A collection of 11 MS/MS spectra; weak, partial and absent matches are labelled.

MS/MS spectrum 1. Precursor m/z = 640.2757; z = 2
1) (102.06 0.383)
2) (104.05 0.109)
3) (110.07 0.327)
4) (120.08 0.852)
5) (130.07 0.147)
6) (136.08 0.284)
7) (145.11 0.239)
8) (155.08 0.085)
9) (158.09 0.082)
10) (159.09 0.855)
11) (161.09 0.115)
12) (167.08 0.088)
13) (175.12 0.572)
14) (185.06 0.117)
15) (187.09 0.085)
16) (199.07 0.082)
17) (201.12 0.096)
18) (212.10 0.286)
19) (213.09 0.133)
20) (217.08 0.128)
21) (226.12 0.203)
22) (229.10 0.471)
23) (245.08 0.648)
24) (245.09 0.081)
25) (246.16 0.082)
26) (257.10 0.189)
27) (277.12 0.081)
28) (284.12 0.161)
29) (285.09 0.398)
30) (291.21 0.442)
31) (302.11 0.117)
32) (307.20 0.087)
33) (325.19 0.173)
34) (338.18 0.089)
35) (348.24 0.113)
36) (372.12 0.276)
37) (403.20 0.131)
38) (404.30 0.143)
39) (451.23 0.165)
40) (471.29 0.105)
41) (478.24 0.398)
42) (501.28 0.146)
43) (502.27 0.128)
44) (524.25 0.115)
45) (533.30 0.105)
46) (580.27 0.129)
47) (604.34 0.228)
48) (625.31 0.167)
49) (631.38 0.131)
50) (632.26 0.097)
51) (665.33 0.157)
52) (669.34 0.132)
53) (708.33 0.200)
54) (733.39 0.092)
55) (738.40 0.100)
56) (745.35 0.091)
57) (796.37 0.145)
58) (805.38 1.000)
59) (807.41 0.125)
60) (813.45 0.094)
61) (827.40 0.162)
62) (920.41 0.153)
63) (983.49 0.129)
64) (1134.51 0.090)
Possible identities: {"(+42.01)-MWDPQEFER": "probable"}
PTMs: acetylation on the N-terminus
Species: Mus musculus
Peak labels: 102.06 is imm. E, 104.05 is imm. M, 120.08 is imm. F, 158.09 is y(1)-NH3, 159.09 is imm. W, 175.12 is y(1), 403.20 is y(6)++, 451.23 is y(3), 580.27 is y(4), 708.33 is y(5), 805.38 is y(6), 920.41 is y(7)

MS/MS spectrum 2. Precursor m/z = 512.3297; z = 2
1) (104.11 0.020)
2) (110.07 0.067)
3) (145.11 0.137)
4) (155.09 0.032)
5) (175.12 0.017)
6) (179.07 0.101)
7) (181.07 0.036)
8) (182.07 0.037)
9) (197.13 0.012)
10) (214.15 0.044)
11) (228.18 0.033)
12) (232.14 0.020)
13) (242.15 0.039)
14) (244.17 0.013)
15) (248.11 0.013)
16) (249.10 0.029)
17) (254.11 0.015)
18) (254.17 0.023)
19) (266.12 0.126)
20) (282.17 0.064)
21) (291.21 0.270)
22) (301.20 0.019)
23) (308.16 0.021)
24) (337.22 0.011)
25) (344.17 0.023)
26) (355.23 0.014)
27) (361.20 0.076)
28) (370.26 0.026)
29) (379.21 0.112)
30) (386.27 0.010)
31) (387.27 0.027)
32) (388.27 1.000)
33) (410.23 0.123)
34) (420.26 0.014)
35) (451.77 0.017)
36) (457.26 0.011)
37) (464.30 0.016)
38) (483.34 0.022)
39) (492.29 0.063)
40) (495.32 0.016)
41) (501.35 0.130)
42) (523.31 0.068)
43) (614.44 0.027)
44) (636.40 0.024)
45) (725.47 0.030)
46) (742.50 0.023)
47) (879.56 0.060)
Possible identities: {"(+144.10)-GLHALPK(+144.10)": "unlikely"}
Peak labels: 110.07 is imm. H, 145.11 is tag ion, 291.21 is y(1), 370.26 is y(2)-H2O, 388.27 is y(2), 483.34 is y(3)-H2O, 495.32 is a(4), 501.35 is y(3), 523.31 is b(4), 636.40 is b(5)

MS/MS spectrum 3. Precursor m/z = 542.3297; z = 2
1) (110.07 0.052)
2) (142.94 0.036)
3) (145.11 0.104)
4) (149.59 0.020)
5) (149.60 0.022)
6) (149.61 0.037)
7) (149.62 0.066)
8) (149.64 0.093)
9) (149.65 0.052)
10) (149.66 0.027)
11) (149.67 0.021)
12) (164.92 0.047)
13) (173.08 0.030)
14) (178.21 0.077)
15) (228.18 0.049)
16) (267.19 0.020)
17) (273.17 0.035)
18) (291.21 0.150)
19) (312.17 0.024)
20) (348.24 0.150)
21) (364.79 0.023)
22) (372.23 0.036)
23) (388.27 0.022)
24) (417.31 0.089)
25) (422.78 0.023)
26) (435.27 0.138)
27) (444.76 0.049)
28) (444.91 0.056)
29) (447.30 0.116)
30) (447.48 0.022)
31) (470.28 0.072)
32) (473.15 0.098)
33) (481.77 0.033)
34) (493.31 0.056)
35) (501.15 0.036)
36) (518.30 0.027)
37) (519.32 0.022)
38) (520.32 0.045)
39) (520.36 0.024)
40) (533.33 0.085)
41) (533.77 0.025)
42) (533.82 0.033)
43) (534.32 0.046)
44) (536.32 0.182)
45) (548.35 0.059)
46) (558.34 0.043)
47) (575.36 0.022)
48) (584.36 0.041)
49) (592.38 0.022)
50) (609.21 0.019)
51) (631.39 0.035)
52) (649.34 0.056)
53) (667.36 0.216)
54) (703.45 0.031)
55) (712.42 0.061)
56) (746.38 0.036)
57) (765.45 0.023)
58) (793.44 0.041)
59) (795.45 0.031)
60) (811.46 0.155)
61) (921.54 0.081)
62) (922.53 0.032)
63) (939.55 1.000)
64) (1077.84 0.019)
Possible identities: {"(+144.10)-QVHQGVK(+144.10)": "likely"}
Peak labels: 110.07 is imm. H, 145.11 is tag ion, 273.17 is b(1), 291.21 is y(1), 372.23 is b(2), 447.30 is y(3), 533.33 is parent-H2O++, 533.82 is parent-NH3++, 558.34 is y(4)-NH3, 575.36 is y(4), 712.42 is y(5), 765.45 is a(6), 793.44 is b(6)

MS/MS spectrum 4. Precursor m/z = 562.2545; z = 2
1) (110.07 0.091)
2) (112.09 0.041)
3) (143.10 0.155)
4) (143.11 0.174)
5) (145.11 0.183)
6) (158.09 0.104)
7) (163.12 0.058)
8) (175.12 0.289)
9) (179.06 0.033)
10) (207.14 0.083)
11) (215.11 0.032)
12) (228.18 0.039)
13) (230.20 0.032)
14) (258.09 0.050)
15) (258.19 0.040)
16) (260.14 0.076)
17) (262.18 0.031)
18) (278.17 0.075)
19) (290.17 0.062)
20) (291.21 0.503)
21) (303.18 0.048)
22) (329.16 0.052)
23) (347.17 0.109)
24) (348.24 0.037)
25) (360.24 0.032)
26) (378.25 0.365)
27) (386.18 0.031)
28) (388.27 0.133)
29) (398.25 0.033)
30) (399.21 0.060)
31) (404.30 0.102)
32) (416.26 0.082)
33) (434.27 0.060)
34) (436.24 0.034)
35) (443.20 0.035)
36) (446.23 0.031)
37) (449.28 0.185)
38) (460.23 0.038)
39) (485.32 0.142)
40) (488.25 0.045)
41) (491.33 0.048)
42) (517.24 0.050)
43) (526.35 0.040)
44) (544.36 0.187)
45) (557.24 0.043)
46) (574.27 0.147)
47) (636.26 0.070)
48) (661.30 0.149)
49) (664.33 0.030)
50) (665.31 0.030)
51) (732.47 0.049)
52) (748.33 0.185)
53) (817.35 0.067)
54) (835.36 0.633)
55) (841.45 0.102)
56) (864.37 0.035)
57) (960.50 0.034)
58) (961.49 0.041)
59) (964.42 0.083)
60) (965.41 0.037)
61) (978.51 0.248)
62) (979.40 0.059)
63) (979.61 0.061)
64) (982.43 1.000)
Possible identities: {"(+144.10)-DIDSSDGDR": "possible"}
Peak labels: 112.09 is imm. R-NH3, 145.11 is tag ion, 158.09 is y(1)-NH3, 175.12 is y(1), 260.14 is b(1), 329.16 is y(3)-H2O, 347.17 is y(3), 488.25 is b(3), 636.26 is y(6), 864.37 is y(8)

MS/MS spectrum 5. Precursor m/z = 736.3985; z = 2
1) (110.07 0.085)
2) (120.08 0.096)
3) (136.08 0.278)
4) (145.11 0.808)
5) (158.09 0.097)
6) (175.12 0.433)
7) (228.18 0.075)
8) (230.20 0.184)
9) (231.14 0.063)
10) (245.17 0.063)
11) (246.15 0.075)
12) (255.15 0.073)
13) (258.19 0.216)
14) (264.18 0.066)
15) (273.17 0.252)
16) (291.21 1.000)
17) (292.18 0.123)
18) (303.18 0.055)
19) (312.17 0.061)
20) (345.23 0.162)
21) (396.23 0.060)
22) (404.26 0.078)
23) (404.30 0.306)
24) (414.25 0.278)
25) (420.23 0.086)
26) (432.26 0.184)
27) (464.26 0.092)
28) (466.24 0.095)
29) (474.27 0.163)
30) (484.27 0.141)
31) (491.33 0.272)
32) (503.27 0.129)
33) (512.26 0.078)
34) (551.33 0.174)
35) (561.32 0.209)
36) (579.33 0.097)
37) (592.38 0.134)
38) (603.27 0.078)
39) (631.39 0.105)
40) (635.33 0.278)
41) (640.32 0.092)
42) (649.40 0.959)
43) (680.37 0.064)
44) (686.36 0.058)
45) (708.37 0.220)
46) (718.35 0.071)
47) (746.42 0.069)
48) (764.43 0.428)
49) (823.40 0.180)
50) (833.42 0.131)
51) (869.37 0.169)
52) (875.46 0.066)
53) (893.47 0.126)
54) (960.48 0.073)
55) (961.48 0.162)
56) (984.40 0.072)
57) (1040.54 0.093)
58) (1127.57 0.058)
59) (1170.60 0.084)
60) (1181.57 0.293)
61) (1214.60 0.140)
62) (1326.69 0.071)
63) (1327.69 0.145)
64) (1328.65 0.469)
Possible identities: {"(+144.10)-LSSFEETSRK(+144.10)": "likely"}
Peak labels: 120.08 is imm. F, 145.11 is tag ion, 230.20 is a(1), 258.19 is b(1), 291.21 is y(1), 345.23 is b(2), 404.26 is a(3), 414.25 is b(3)-H2O, 432.26 is b(3), 512.26 is y(7)-NH3++, 551.33 is a(4), 561.32 is b(4)-H2O, 579.33 is b(4), 680.37 is a(5), 708.37 is b(5), 746.42 is y(5)-H2O, 764.43 is y(5), 875.46 is y(6)-H2O, 893.47 is y(6), 1040.54 is y(7), 1127.57 is y(8), 1214.60 is y(9)

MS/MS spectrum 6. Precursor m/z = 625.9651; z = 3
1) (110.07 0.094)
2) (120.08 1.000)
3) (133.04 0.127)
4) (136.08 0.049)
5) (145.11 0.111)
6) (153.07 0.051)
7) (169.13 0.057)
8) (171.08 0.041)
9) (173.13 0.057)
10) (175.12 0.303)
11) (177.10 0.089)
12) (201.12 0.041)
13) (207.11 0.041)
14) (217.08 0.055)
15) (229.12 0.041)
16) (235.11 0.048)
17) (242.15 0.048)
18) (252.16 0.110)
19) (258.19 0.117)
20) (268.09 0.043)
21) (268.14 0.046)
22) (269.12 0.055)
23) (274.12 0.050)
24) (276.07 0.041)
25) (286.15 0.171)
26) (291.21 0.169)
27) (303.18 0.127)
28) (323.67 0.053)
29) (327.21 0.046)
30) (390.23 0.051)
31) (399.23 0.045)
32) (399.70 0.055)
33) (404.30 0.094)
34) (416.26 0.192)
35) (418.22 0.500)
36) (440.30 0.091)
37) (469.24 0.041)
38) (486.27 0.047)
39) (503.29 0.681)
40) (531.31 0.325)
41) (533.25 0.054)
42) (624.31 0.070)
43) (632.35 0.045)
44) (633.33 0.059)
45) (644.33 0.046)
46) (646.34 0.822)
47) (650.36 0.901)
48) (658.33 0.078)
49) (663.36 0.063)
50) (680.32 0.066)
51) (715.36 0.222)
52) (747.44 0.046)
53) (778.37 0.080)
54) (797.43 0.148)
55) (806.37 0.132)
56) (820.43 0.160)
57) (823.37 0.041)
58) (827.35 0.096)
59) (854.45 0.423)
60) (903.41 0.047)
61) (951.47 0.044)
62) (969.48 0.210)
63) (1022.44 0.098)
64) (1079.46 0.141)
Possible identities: unknown

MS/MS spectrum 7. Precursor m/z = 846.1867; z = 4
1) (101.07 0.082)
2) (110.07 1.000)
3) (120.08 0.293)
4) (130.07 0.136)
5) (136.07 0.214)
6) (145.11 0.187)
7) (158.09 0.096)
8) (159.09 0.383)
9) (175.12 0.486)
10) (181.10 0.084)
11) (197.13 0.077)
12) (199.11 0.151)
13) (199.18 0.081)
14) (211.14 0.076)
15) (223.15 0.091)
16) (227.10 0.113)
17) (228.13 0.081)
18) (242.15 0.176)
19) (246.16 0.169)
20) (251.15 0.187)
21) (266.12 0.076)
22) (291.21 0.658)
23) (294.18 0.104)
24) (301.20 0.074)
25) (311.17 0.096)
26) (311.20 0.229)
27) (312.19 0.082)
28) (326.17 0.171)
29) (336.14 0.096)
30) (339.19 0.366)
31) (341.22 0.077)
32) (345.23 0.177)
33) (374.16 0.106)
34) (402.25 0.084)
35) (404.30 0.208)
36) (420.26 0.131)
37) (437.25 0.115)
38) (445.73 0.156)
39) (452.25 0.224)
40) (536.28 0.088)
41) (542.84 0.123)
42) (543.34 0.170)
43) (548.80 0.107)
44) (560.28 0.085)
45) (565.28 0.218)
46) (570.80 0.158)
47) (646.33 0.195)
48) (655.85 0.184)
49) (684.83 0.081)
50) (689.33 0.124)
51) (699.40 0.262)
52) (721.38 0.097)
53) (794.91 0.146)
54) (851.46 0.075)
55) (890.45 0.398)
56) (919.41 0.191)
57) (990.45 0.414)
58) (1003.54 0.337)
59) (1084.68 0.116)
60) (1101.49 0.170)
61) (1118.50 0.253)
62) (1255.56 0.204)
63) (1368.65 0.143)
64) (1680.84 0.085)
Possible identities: no reliable match

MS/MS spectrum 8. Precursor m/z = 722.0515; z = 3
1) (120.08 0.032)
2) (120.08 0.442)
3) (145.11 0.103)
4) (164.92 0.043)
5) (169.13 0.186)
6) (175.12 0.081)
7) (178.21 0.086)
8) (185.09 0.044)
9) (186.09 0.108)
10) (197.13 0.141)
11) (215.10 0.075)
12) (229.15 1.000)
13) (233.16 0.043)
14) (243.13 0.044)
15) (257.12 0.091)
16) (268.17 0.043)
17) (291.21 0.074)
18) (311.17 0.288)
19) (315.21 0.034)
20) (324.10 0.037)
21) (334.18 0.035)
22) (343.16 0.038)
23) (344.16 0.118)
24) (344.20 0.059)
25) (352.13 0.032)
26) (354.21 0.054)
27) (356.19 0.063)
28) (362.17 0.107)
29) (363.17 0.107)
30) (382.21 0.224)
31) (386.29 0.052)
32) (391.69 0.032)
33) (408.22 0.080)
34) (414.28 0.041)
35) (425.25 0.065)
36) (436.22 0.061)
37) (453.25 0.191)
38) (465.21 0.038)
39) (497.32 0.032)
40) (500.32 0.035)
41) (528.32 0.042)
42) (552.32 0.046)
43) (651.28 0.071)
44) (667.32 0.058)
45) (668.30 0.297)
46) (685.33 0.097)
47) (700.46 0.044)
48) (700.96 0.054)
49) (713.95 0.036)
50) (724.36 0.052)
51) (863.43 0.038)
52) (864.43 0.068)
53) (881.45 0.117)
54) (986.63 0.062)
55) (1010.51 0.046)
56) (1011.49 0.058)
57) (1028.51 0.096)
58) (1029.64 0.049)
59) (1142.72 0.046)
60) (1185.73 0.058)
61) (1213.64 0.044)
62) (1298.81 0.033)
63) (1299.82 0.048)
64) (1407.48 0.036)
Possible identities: unidentified

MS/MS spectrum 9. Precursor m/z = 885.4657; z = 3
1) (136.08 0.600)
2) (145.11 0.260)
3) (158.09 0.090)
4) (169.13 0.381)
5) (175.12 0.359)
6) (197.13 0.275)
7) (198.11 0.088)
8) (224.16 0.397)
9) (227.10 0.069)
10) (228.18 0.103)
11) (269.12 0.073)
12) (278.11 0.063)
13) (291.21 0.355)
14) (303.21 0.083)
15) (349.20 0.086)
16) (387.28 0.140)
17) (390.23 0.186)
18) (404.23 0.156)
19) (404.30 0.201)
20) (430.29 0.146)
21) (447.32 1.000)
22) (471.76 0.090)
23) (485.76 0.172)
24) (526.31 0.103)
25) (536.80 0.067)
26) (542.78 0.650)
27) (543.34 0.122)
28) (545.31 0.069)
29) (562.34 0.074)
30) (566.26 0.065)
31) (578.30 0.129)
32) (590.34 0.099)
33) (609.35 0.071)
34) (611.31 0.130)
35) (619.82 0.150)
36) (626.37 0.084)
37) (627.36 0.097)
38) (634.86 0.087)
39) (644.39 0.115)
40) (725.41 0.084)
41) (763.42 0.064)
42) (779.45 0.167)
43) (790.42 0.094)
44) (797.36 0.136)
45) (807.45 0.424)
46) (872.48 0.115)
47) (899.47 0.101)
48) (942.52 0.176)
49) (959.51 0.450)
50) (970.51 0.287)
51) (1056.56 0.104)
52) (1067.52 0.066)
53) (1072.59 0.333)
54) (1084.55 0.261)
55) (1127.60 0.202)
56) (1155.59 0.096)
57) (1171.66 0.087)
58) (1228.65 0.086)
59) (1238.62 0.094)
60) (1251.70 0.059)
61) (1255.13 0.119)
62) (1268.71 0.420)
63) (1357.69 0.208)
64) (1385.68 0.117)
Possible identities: none found

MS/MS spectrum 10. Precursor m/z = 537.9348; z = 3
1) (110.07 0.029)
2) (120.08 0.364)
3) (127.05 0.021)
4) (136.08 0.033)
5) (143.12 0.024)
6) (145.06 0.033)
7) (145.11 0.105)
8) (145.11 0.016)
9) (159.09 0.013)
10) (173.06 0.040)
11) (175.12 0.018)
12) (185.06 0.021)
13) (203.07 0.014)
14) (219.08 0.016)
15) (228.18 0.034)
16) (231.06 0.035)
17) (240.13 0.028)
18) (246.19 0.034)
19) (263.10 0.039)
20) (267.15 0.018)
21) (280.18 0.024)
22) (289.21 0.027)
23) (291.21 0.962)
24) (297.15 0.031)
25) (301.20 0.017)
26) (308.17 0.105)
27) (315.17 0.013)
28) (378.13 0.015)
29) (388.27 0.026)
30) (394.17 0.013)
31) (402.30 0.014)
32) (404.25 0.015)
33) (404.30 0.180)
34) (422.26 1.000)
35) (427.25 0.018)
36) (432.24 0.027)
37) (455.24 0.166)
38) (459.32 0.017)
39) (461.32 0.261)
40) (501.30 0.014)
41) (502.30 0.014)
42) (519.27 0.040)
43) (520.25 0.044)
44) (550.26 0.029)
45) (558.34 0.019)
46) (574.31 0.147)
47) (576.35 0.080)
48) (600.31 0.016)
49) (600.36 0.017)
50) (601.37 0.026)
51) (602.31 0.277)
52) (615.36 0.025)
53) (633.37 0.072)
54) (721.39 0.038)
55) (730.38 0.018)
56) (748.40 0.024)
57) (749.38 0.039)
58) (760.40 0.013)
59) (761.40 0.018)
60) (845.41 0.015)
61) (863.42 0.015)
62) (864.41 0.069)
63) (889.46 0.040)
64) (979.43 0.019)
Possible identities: no peptide assigned

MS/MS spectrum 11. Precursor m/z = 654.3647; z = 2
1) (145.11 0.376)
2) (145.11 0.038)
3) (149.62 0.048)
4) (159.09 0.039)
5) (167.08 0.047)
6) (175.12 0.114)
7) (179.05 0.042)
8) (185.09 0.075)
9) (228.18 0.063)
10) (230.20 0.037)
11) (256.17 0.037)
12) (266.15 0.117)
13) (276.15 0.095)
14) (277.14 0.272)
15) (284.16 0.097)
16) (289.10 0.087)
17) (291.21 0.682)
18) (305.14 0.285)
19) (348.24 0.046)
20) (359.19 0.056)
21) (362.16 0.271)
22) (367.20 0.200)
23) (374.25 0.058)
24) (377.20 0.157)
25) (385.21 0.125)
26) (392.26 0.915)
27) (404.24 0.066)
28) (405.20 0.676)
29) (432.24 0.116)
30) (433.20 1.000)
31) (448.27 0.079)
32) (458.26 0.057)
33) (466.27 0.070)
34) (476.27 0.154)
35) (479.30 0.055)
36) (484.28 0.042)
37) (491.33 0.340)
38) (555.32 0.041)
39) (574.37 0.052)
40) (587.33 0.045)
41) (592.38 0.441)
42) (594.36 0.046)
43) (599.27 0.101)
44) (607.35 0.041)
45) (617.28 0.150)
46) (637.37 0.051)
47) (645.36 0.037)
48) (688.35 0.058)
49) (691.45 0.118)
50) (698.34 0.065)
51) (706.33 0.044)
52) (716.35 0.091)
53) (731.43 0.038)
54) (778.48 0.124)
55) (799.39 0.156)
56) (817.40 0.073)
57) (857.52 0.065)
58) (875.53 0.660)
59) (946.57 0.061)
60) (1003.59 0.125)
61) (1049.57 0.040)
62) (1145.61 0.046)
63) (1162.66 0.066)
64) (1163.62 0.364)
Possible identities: no peptide assigned

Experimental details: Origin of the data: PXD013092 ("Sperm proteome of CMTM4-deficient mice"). The specimen is from Mus musculus. The peptides come from proteins digested with trypsin. The instrument was Q Exactive.